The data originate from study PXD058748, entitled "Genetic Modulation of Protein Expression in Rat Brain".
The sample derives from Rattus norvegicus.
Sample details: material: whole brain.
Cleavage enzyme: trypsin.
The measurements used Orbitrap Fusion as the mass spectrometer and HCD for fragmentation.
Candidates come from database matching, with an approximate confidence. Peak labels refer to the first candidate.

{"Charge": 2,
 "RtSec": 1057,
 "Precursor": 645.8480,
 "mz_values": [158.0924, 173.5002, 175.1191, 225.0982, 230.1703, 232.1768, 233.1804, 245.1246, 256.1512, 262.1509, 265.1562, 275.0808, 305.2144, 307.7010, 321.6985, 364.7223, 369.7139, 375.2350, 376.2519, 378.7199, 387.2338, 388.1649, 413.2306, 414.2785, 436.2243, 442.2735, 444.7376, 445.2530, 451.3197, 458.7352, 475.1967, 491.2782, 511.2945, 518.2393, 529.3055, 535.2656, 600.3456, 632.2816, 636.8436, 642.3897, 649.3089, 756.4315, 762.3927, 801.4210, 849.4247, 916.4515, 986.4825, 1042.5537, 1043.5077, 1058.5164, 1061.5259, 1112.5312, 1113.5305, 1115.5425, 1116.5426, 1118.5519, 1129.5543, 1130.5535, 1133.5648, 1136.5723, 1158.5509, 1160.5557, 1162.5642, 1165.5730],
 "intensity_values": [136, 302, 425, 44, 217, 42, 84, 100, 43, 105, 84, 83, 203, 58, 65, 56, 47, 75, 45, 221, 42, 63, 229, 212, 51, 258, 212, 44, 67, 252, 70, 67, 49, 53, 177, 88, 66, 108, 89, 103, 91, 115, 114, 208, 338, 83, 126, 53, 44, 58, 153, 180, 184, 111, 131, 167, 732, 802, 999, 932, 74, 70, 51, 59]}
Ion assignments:
y1	175.1191
y2	262.1509
y3	375.2350
y4	535.2656
y5	649.3089
y6	762.3927
y7	849.4247
b1	442.2735
b2	529.3055
b3	642.3897
b4	756.4315
b4^2+	378.7199
b5^2+	458.7352
y1-NH3	158.0924
y2-NH3	245.1246
y4-NH3	518.2393
y5-NH3	632.2816
b2-H2O	511.2945
b4-H2O^2+	369.7139
a1	414.2785
prec-H2O^2+	636.8436
LNC(cam) internal	388.1649
SLNC(cam) internal	475.1967
tag ion	305.2144
Candidate peptides:
  (tmtpro)-HSLNC(cam)LSR (very high, 99%)
Calculated monoisotopic mass: 1289.6835 Da; Explained intensity: 33%; Bond coverage: 7 of 7; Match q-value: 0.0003; Species: Rattus norvegicus; Neutral mass: 1289.681 Da; Order not fixed by the main ion series: none